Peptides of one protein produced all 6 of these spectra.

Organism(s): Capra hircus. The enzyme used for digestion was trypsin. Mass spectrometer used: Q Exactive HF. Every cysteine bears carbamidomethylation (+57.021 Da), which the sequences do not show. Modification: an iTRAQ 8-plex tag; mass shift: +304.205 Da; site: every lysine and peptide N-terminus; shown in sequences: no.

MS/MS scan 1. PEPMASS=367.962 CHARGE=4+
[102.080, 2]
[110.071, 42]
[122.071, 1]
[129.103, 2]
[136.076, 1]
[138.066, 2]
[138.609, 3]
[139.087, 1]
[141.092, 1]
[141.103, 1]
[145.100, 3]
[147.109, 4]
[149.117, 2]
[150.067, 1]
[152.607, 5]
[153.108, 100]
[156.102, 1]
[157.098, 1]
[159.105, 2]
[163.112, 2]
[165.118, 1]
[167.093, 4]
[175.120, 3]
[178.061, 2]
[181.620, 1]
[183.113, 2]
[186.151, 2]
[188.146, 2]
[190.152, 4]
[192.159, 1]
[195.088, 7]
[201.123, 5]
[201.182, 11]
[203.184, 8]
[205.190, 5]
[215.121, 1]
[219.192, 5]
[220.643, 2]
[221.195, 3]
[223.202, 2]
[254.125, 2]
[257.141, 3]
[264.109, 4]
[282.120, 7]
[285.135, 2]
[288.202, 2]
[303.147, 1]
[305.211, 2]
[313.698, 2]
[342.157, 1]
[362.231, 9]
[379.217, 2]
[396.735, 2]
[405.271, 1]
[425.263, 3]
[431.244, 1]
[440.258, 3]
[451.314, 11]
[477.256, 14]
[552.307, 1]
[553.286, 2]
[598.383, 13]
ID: GDLSGHFK [0.99]
Matched peaks: Imm-H 110.071 | b2 477.256 | y2 598.383 | y1 451.314 | b1 362.231 | int(SGH) 282.120 | int(SGH-H2O) 264.109 | y4++ 396.735 | whole tag 305.211 | y5-H2O++ 431.244

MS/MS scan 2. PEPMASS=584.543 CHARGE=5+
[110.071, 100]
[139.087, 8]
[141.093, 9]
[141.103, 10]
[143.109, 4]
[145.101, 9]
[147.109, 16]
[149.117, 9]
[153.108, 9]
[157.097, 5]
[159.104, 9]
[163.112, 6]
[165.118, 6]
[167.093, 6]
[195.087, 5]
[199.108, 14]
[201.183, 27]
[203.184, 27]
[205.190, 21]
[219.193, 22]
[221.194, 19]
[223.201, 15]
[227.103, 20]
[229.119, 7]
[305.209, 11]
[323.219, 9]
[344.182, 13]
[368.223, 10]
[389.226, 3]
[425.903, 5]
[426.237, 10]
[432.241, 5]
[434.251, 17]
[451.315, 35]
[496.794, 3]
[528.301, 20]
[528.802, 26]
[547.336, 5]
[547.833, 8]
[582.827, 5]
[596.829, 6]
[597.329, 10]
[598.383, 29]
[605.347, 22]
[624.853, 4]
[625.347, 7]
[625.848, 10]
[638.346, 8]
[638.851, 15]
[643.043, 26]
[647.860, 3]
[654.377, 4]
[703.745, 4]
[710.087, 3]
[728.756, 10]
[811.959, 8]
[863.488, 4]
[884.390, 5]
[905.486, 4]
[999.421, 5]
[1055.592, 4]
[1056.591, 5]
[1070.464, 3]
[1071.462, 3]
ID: ELKDDLKGDLSGHFK [0.99]
Matched peaks: Imm-H 110.071 | y1 451.315 | y2 598.383 | b9+++ 643.043 | b5++ 605.347 | b1 434.251 | whole tag 305.209 | b12+++ 728.756 | y3++ 368.223 | b4++ 547.833 | b5-NH3++ 596.829 | b2 547.336 | y6++ 496.794

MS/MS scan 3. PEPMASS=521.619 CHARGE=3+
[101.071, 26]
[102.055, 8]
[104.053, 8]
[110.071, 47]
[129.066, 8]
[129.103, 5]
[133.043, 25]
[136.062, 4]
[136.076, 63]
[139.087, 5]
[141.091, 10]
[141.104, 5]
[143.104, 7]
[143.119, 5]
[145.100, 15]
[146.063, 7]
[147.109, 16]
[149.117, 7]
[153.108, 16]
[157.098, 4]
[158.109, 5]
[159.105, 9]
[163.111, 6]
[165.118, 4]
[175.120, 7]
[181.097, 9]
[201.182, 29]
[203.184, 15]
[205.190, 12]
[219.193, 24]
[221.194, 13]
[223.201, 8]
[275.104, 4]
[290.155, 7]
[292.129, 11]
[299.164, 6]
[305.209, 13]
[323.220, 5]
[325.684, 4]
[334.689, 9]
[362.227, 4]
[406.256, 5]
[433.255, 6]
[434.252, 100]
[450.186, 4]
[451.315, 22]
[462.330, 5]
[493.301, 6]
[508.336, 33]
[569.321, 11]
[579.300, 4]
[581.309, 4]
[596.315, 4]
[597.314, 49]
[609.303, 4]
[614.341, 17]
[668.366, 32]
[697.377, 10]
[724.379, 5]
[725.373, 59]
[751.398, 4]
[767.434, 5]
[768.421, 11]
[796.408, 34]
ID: EYQAVCGK [0.99]
Matched peaks: b1 434.252 | Imm-Y 136.076 | b3 725.373 | b2 597.314 | b4 796.408 | y2 508.336 | y3 668.366 | Imm-Q 101.071 | Imm-C(cam) 133.043 | y1 451.315 | whole tag 305.209 | int(YQ) 292.129 | a2 569.321 | a3 697.377 | y3++ 334.689 | Imm-E 102.055 | y4 767.434 | a1 406.256 | b2-H2O 579.300

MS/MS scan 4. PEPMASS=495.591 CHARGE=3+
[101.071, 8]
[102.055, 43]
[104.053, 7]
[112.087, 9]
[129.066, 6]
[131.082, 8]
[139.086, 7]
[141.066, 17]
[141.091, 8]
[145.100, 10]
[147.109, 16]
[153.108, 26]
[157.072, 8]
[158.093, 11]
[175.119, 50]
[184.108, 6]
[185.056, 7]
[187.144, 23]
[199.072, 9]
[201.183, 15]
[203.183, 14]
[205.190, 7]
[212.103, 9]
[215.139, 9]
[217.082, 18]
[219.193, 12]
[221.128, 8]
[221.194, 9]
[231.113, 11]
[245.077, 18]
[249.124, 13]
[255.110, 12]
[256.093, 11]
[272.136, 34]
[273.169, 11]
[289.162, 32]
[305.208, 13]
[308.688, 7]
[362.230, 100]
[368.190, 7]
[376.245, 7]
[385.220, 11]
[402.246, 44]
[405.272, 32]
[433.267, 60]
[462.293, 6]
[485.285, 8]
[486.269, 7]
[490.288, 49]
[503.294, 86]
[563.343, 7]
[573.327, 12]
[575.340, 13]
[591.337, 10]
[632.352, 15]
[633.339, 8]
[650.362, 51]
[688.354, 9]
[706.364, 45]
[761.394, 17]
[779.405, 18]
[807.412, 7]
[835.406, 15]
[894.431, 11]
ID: GAGTDEFTLNR [0.99]
Matched peaks: b1 362.230 | y4 503.294 | b2 433.267 | y5 650.362 | y1 175.119 | b3 490.288 | b5 706.364 | y3 402.246 | Imm-E 102.055 | y2-NH3 272.136 | a2 405.272 | y2 289.162 | int(TL-CO) 187.144 | int(TD) 217.082 | y6 779.405 | int(DE) 245.077 | y6-H2O 761.394 | b6 835.406 | y5-H2O 632.352 | int(FT) 249.124 | b4-H2O 573.327 | y7 894.431 | y1-NH3 158.093 | int(FT-H2O) 231.113 | y3-NH3 385.220 | b4 591.337 | Imm-R-NH3 112.087 | b5-H2O 688.354 | int(TD-H2O) 199.072 | int(TL) 215.139 | int(AG-CO) 101.071 | y4-H2O 485.285 | y5-NH3 633.339 | int(FT-CO) 221.128 | y4-NH3 486.269 | a4 563.343 | a6 807.412 | int(AG) 129.066 | a3 462.293

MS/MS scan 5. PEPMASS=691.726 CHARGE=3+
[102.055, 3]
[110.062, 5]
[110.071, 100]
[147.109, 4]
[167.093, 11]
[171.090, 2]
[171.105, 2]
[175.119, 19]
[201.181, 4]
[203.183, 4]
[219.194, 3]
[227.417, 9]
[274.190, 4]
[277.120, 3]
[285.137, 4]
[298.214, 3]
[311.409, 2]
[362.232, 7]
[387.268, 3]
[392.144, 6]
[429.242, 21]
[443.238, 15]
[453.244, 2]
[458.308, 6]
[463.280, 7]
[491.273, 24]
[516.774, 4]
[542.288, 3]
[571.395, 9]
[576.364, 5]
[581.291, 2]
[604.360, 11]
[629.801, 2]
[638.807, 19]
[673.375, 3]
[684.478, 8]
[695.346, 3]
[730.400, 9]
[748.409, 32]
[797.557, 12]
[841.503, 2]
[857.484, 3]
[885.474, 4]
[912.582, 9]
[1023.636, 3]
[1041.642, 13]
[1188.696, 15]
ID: GELSGHFEDLLLAIVR [0.99]
Matched peaks: Imm-H 110.071 | b5 748.409 | b2 491.273 | b9++ 638.807 | y1 175.119 | y10 1188.696 | b6++ 443.238 | y9 1041.642 | y7 797.557 | b3 604.360 | b5-H2O 730.400 | y8 912.582 | y5 571.395 | y6 684.478 | b1 362.232 | a2 463.280 | y4 458.308 | int(FED) 392.144 | a3 576.364 | b6 885.474 | y2 274.190 | b7++ 516.774 | int(LLA) 298.214 | Imm-E 102.055 | y3 387.268 | b4-H2O 673.375 | int(FE) 277.120 | y9-H2O 1023.636 | b10++ 695.346 | b8++ 581.291 | b9-H2O++ 629.801

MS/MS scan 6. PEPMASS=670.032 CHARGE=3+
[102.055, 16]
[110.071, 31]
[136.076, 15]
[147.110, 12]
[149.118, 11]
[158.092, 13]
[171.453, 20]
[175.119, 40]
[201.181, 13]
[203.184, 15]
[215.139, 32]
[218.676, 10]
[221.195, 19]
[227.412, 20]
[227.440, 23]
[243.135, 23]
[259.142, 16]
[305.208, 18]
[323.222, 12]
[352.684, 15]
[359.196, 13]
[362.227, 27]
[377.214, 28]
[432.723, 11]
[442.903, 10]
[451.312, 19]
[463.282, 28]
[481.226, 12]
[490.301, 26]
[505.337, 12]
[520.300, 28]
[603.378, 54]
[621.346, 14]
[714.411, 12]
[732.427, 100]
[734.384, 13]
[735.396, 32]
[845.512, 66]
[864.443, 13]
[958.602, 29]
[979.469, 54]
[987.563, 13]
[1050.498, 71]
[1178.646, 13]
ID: GTGTNEDALIEILTTR [0.99]
Matched peaks: y6 732.427 | b8 1050.498 | y7 845.512 | y5 603.378 | b7 979.469 | y1 175.119 | int(LT) 215.139 | b5 735.396 | y8 958.602 | y3 377.214 | b3 520.300 | b2 463.282 | b1 362.227 | y4 490.301 | int(IE) 243.135 | Imm-E 102.055 | y2-NH3 259.142 | b4 621.346 | b6 864.443 | y1-NH3 158.092 | y6-H2O 714.411

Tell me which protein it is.
Annexin (ANXA3, A0A8C2NM08).

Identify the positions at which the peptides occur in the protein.
EYQAVCGK (86-93), ELKDDLKGDLSGHFK (94-108), GDLSGHFK (101-108), GTGTNEDALIEILTTR (132-147), GELSGHFEDLLLAIVR (257-272), GAGTDEFTLNR (291-301).

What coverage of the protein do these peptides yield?
The peptides cover 66 of the 350 residues, i.e. 19%.